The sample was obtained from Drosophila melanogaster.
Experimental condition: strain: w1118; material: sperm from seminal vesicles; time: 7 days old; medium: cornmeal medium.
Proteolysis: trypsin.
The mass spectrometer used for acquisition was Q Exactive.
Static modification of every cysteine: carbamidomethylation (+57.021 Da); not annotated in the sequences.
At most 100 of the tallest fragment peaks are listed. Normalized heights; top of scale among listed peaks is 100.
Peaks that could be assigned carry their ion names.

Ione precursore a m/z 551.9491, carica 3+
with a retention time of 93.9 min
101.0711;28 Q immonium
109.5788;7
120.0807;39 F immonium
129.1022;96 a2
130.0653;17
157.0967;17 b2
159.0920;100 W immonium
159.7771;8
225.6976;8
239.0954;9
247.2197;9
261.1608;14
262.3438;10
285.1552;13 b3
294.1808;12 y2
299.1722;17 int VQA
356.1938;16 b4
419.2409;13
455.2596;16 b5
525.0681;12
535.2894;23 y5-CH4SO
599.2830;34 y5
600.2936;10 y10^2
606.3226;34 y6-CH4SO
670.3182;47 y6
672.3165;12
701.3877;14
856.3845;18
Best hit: GVQAVIETWASM(ox)AFK (0.99)
Modified residues: oxidation on M12 | Precursor error: +1.4 ppm | Matched intensity: 77% | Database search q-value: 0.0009 | Stretches of unproven order: G1-V2, I6-W9, S11-A13, F14-K15